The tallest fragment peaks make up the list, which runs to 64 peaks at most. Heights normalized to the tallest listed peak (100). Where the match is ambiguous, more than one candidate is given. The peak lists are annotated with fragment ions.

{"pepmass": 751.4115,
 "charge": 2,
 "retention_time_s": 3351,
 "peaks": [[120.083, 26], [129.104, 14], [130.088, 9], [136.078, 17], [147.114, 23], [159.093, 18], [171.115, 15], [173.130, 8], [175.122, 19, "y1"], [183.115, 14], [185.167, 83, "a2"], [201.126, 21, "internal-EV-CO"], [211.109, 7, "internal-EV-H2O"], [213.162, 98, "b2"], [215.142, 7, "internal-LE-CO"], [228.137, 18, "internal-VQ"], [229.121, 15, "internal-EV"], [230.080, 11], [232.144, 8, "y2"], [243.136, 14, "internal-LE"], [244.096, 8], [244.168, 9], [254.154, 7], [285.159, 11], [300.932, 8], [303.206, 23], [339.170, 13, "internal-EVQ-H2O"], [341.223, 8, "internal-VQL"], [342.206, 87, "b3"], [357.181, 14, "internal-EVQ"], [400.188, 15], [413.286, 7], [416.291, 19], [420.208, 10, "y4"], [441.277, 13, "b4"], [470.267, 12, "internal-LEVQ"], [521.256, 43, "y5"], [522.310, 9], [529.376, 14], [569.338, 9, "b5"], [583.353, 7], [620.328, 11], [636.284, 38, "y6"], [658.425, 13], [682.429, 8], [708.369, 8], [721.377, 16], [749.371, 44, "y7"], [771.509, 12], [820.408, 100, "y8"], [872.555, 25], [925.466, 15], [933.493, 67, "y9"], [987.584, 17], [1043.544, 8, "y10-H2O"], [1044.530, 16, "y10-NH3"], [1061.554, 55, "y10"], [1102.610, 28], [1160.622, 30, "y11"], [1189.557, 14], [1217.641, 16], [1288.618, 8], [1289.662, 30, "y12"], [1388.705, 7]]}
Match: VLEVQLAIDTGMGR
P(correct): 0.90
Modifications: none | Elemental formula: C64H112N18O21S | Calculated monoisotopic mass: 1500.7970 Da | Error: +7.6 ppm | Matched intensity: 64% | Observed mass: 1500.808 Da

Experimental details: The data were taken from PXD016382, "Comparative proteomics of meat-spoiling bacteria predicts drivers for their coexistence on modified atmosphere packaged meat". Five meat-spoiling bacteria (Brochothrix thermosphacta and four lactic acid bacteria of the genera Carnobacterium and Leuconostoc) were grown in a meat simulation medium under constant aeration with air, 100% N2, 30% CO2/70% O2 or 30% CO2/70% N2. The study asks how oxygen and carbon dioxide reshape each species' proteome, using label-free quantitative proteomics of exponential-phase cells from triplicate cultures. Sample details: material: bacterial cells; medium: meat simulation medium; time: exponential growth phase. Proteolysis was carried out with trypsin. For these measurements the instrument was Q Exactive HF-X and fragmentation was done by HCD.